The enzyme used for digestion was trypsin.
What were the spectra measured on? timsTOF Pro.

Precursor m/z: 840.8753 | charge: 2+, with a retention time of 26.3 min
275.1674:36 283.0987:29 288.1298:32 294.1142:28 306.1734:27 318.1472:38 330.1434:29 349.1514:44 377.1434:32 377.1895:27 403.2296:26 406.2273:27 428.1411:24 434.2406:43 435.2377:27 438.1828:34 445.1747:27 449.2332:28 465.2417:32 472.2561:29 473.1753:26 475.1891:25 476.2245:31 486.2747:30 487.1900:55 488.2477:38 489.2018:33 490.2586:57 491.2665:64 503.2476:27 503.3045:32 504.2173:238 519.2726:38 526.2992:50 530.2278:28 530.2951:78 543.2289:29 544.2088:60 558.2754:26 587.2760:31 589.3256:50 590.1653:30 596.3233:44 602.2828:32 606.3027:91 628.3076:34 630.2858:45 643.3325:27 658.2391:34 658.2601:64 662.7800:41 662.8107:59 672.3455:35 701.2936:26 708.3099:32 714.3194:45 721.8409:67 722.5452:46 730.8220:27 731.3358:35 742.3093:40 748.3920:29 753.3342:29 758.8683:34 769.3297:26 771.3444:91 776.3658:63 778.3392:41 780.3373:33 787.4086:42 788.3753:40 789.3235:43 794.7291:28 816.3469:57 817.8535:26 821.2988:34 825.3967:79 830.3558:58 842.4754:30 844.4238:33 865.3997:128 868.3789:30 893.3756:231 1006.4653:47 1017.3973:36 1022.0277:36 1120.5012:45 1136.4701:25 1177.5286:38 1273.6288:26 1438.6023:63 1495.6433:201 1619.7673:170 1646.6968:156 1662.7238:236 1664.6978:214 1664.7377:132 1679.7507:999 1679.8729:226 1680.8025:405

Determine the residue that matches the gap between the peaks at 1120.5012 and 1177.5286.
gap=57.0274; residue=glycine (G); residue mass=57.0215

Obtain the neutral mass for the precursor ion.
With 1.00728 as the proton mass, (m/z − 1.00728) × 2 = 1679.736 Da.

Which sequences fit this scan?
1) GQGNFGNIDGDSAAAMR (prob. 99%)

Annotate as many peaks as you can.
y3 = 377.1895, y9-H2O(2+) = 438.1828, a5 = 476.2245, b5-NH3 = 487.1900, b5 = 504.2173, y5 = 519.2726, b6-H2O = 543.2289, b6-NH3 = 544.2088, y6 = 606.3027, b7-NH3 = 658.2601, y13(2+) = 662.8107, b8-NH3 = 771.3444, y8 = 778.3392, b8 = 788.3753, y9 = 893.3756, y10 = 1006.4653, y11 = 1120.5012, y12 = 1177.5286, y15 = 1495.6433

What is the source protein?
DNA topoisomerase 4 subunit A (parC, O54478), residues 115 to 131.